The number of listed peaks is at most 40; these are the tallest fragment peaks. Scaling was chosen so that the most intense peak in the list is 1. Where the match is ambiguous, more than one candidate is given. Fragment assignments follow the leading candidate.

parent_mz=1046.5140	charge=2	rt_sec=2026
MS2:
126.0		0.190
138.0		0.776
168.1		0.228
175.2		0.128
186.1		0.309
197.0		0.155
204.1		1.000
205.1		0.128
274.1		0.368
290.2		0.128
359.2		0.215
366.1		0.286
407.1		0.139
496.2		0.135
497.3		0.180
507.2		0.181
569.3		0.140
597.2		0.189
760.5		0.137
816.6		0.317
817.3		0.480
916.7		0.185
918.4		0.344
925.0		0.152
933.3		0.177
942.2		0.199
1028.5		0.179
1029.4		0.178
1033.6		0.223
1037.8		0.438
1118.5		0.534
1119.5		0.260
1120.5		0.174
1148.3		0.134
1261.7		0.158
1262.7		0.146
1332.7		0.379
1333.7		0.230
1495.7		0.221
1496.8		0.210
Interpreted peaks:
| m/z | ion |
|---|---|
| 175.2 | y1 |
| 359.2 | y3 |
| 496.2 | y4 |
| 569.3 | a6 |
| 597.2 | b6 |
| 760.5 | b7 |
| 816.6 | y14++ |
| 817.3 | y7 |
| 918.4 | y8 |
| 925.0 | y16++ |
| 1033.6 | y9 |
| 1037.8 | precursor-H2O++ |
| 1148.3 | y10 |
| 1261.7 | y11 |
| 1262.7 | y11 isotope |
| 1332.7 | y12 |
| 1333.7 | y12 isotope |
| 1495.7 | y13 |
| 1496.8 | y13 isotope |
Candidates:
1. SGVTDHYALDDTHALHLAR, 99%
Mods: none; Formula: C90H138N28O30; Mass error: +0.0 ppm; Matched intensity: 42%; Bonds covered: 12 of 18; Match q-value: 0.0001; Precursor neutral mass: 2091.013 Da

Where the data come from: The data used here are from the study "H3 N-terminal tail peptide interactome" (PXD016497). This sample is of Xenopus laevis origin. Sample details: material: egg extract; extract: biotinylated H3.3 N-terminal tail peptide pull-down, streptavidin beads. For digestion, trypsin was used. Mass spectrometer Orbitrap Fusion, fragmentation HCD. Low-resolution MS/MS; allow 0.5 m/z on fragment masses.